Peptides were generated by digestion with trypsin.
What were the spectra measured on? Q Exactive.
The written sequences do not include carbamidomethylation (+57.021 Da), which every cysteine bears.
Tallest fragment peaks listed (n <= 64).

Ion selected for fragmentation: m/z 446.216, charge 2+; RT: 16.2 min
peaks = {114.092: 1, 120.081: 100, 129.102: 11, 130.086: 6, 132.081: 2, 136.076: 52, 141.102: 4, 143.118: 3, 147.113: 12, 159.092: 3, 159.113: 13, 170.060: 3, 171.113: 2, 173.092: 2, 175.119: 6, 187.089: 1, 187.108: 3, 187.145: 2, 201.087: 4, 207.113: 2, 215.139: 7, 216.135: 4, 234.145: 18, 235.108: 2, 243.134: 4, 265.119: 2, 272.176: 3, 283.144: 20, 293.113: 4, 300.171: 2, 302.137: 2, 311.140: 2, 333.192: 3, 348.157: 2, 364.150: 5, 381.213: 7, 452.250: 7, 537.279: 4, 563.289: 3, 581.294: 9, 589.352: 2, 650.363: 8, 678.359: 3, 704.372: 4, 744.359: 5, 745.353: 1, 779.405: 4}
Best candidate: FYEAFSK (confidence 99%)
Chemical formula: C44H58N8O12 | Calculated mass: 890.4174 Da | Bond coverage: 6 of 6 | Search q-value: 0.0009
Annotation:
ion	m/z
Imm-F	120.081
y1-H2O	129.102
y1-NH3	130.086
Imm-Y	136.076
y1	147.113
internal-EA-CO	173.092
internal-EA	201.087
internal-FS-CO	207.113
y2-H2O	216.135
y2	234.145
internal-FS	235.108
internal-YE-CO	265.119
a2	283.144
internal-YE	293.113
b2	311.140
internal-EAF	348.157
internal-YEA	364.150
y3	381.213
y4	452.250
y5-H2O	563.289
y5	581.294
y6	744.359